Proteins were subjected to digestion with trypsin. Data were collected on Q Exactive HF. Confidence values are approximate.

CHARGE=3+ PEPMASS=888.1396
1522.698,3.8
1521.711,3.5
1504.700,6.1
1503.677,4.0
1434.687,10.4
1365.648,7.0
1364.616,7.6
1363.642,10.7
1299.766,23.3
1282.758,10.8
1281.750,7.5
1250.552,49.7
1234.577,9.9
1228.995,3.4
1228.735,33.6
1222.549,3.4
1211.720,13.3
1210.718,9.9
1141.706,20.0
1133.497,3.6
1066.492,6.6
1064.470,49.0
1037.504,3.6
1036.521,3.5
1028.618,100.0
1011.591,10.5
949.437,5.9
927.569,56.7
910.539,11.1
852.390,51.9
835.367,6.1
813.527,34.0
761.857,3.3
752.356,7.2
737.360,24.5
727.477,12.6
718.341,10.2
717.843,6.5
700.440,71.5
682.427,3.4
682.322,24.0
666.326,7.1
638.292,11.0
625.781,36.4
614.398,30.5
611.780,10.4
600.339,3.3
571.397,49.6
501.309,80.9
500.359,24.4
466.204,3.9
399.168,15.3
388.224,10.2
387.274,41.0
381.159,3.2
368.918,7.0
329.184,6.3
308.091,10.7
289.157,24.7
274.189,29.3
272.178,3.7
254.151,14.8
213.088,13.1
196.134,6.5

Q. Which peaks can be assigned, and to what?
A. internal-DP = 213.088, y2 = 274.189, internal-LTN = 329.184, y3 = 387.274, internal-PDW = 399.168, internal-NHVD = 466.204, y4 = 500.359, y5 = 571.397, b11++ = 625.781, b6 = 638.292, b12++ = 682.322, y6-H2O = 682.427, y6 = 700.440, b13++ = 717.843, b13++ isotope = 718.341, b7 = 737.360, b14-H2O++ = 752.356, y7 = 813.527, b8-NH3 = 835.367, b8 = 852.390, y8-NH3 = 910.539, y8 = 927.569, b9 = 949.437, y9-NH3 = 1011.591, y9 = 1028.618, b19-H2O++ = 1037.504, b10 = 1064.470, y10 = 1141.706, y11-H2O = 1210.718, y11-H2O isotope = 1211.720, a11 = 1222.549, y11 = 1228.735, b11 = 1250.552, y12-H2O = 1281.750, y12-H2O isotope = 1282.758, y12 = 1299.766, b12 = 1363.642, b13 = 1434.687, b14 = 1521.711

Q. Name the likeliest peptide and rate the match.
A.
1. DASINHVDPDWLASLTNLEALIVR 0.99

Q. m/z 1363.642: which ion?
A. The peak at m/z 1363.642 is assigned to b12, which represents the first 12 residues (DASINHVDPDWL), charge 1+.

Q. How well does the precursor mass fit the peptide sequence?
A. Since the calculated m/z is 888.1327, the error works out to +7.8 ppm.